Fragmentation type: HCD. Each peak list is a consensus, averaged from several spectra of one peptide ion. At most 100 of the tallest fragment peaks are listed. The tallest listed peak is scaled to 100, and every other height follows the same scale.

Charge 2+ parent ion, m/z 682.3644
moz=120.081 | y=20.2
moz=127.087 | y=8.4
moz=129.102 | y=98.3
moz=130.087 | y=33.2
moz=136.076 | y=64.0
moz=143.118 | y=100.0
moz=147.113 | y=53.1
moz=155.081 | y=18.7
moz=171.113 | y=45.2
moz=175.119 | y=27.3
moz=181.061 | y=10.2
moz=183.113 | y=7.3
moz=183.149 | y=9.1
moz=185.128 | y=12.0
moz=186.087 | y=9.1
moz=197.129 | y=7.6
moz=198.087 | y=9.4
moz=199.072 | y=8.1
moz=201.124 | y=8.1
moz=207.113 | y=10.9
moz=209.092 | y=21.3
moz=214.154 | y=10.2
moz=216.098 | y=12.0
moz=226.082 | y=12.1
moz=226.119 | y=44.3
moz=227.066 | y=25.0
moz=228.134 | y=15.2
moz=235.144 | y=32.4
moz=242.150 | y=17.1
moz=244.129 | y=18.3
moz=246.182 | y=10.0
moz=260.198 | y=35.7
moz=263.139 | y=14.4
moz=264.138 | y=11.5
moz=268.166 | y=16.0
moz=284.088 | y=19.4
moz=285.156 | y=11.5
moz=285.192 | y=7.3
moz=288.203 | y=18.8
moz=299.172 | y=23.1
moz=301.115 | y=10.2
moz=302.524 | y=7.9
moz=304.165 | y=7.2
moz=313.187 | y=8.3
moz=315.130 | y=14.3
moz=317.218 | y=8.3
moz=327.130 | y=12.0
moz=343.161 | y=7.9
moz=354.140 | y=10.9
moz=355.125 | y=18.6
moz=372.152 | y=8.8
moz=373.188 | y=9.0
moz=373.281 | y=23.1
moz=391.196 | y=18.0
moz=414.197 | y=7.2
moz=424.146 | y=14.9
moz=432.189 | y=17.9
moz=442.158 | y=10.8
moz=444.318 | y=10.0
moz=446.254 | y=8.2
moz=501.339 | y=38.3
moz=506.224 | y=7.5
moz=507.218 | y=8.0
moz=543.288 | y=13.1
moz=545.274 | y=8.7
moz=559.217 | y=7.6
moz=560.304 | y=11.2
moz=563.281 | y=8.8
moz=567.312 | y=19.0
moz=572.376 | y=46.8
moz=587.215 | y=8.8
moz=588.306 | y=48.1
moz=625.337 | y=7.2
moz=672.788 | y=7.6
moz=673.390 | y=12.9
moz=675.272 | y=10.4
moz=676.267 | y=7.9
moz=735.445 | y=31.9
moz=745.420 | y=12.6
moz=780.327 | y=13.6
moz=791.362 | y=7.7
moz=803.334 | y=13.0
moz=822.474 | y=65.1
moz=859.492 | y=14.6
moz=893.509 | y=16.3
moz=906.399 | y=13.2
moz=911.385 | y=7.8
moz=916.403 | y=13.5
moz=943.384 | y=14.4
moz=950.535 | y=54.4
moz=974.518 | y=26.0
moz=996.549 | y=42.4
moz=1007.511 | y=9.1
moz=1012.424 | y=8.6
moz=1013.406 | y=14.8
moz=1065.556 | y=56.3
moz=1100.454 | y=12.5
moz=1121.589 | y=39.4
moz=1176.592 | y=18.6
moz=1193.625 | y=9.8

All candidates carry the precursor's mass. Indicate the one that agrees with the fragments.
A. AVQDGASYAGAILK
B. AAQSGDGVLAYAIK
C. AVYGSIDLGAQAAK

Option A, AVQDGASYAGAILK. b and y ions matched to peaks: 15 for A, 2 for B and 4 for C.

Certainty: 99%
Explained peaks:
* 129.102 = y_1-H2O
* 130.087 = y_1-NH3
* 136.076 = immonium Y
* 143.118 = a_2
* 147.113 = y_1
* 171.113 = b_2
* 198.087 = GAS-H2O internal
* 216.098 = GAS internal
* 242.150 = GAI internal
* 260.198 = y_2
* 299.172 = b_3
* 301.115 = QDG internal
* 313.187 = AGAI internal
* 343.161 = VQD internal
* 372.152 = QDGA internal
* 373.281 = y_3
* 414.197 = b_4
* 444.318 = y_4
* 501.339 = y_5
* 572.376 = y_6
* 588.306 = y_12-H2O²⁺
* 735.445 = y_7
* 822.474 = y_8
* 893.509 = y_9
* 950.535 = y_10
* 1065.556 = y_11
* 1176.592 = y_12-NH3
* 1193.625 = y_12